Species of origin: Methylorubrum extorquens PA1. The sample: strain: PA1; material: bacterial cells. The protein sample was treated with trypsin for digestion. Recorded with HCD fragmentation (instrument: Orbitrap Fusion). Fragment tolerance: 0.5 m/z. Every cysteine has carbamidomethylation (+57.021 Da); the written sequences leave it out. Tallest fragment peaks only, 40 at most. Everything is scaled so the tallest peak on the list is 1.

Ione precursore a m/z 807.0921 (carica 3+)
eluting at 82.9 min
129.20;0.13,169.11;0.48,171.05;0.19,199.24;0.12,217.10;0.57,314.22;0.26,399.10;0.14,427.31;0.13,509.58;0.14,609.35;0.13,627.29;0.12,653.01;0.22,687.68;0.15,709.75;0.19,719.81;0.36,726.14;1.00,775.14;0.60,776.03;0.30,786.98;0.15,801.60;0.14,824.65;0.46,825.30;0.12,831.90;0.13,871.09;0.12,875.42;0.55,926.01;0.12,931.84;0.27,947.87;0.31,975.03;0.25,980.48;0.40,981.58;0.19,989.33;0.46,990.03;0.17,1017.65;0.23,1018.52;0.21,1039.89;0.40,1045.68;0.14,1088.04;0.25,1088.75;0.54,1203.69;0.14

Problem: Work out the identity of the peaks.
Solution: a2 at 217.10, a3 at 314.22, y10²⁺ at 509.58, y13²⁺ at 653.01, y14²⁺ at 709.75, y21³⁺ at 726.14, y15²⁺ at 775.14, y16²⁺ or b16²⁺ at 824.65, y17²⁺ at 875.42, y18²⁺ at 931.84, y19²⁺ at 989.33, y10 at 1017.65, y20²⁺ at 1039.89, y21²⁺ or b21²⁺ at 1088.04, y12 at 1203.69

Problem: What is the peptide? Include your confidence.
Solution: LMPTDLTVMITGESGTGKELVAR - 0.99

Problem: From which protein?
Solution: DNA-binding transcriptional regulator NtrC (glnG, A0A1S1P8H2), residues 156 to 178.

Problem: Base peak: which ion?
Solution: mz=726.14; ion=y21³⁺; description=the last 21 residues (PTDLTVMITGESGTGKELVAR), charge 3+